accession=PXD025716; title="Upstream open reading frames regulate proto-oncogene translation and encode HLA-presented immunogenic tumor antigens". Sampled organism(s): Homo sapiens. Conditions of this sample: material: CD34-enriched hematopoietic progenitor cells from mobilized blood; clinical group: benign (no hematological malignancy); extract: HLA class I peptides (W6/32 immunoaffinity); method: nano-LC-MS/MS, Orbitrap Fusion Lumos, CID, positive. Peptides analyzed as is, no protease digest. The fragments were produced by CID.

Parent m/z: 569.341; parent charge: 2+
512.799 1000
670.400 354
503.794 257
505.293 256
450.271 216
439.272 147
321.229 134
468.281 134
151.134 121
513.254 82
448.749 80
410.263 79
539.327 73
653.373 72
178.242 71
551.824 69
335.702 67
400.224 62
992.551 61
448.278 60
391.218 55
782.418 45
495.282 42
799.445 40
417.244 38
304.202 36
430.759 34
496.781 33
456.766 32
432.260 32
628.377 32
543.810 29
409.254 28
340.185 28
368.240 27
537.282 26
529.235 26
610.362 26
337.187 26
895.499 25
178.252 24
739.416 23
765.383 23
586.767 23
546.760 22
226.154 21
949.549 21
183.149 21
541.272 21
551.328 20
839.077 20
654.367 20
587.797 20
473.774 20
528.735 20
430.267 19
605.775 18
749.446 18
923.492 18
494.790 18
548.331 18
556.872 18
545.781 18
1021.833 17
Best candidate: KPIEPRREL
Estimated probability: 99%
Share of listed intensity explained: 50%
Bond coverage: 7 of 8
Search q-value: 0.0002
Source protein: Hematopoietic SH2 domain-containing protein (HSH2D, Q96JZ2)
Measured neutral mass: 1136.667 Da
Residues whose order the peaks leave open: P5-R6
Labelled peaks: 417.244 y3, 670.400 y5, 335.702 y5 2+, 799.445 y6, 400.224 y6 2+, 456.766 y7 2+, 505.293 y8 2+, 226.154 b2, 468.281 b4, 439.272 b7 2+, 503.794 b8 2+, 653.373 y5-NH3, 782.418 y6-NH3, 391.218 y6-H2O 2+, 895.499 y7-NH3, 992.551 y8-NH3, 496.781 y8-NH3 2+, 321.229 b3-H2O, 450.271 b4-H2O, 430.267 b7-H2O 2+, 430.759 b7-NH3 2+, 494.790 b8-H2O 2+, 495.282 b8-NH3 2+, 340.185 int. PIE, 410.263 int. PRR, 749.446 int. PIEPRR